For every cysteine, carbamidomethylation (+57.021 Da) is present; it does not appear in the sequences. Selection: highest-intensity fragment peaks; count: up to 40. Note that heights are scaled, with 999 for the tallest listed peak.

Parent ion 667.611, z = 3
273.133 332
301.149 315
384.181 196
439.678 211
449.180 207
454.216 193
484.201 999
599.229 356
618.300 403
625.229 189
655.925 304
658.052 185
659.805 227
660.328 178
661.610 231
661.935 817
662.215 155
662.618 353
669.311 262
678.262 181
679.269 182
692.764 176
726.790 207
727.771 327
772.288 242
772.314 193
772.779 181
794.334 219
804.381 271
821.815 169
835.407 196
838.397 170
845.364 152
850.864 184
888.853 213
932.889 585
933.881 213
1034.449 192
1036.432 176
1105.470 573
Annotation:
618.300,y5
804.381,y6 +W
1034.449,y8 +DD
1105.470,y9 +A
850.864,y14^2+
484.201,b8^2+
599.229,b10^2+ +DD
772.288,b12^2+ +WC
821.815,b13^2+ +V
439.678,b7-H2O^2+
273.133,a2
661.610,p-H2O^3+
661.935,p-NH3^3+
Suggested sequence: HYNTNHEADDWCVPSR (confidence 90%)
Backbone bonds with an ion: 7 of 15 | Neutral mass: 1999.811 Da | Order not fixed by the main ion series: H1-Y2, N3-E7, P14-R16

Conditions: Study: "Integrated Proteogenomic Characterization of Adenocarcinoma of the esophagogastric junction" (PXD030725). The sample was prepared from Homo sapiens. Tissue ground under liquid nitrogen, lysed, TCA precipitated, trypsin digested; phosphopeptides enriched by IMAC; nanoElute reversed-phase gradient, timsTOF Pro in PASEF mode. Sample details: material: esophagogastric junction tissue. Digestion protease: trypsin.